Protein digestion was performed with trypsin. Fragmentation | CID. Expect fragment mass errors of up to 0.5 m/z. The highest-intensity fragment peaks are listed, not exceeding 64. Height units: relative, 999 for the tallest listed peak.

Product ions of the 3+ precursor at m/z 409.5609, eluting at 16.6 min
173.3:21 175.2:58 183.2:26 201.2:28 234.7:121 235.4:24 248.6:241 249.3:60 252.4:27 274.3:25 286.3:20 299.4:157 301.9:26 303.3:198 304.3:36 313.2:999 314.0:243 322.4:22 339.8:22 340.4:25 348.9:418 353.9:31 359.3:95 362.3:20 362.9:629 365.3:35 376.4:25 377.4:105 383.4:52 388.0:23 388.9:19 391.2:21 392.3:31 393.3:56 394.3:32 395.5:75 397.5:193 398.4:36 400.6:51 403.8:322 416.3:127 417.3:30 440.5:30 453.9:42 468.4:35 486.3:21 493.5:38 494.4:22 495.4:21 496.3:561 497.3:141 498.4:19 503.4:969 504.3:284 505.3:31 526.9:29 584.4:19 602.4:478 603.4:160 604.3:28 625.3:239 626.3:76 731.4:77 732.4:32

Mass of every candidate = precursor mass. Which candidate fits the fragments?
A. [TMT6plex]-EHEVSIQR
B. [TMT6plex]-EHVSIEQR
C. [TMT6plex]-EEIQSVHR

It is A, [TMT6plex]-EHEVSIQR. Matched b and y ion counts: 15 for A, 8 for B and 7 for C.

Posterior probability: 99%
Fragment assignments: 313.2 (b3(2+)) | 503.4 (y4) | 362.9 (b4(2+)) | 496.3 (b2) | 602.4 (y5) | 403.8 (parent-H2O(3+)) | 504.3 (y4 iso1) | 248.6 (b2(2+)) | 625.3 (b3) | 303.3 (y2) | 397.5 (b5-H2O(2+)) | 603.4 (y5 iso1) | 497.3 (b2 iso1) | 416.3 (y3) | 359.3 (b1) | 731.4 (y6) | 626.3 (b3 iso1) | 175.2 (y1) | 468.4 (a2) | 732.4 (y6 iso1) | 417.3 (y3 iso1) | 526.9 (b7(2+))